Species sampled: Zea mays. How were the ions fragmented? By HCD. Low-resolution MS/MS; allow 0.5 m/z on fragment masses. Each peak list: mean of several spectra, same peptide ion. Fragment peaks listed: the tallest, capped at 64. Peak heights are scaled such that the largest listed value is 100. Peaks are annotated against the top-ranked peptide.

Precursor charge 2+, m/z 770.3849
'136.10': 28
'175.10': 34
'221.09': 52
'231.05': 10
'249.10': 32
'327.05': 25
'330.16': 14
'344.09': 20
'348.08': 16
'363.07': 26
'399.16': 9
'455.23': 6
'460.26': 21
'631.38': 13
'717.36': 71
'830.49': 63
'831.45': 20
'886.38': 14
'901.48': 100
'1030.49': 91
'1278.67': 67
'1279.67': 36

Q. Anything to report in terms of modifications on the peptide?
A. Yes, list carbamidomethylation on C1.

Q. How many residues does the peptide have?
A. 13 residues long.

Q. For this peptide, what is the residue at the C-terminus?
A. Arginine (R)

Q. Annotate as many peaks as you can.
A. 175.10 (y1); 460.26 (y3); 717.36 (y6); 830.49 (y7); 901.48 (y8); 1030.49 (y9); 1278.67 (y11); 363.07 (b3); 344.09 (y2-NH3); 831.45 (y7 isotope); 1279.67 (y11 isotope)

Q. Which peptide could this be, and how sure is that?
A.
  C(cam)TTFEALSGLVWR (0.99)

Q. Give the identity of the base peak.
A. At m/z 901.48 the ion is y8, which denotes the last 8 residues (ALSGLVWR), charge 1+.

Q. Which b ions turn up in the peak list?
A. b3.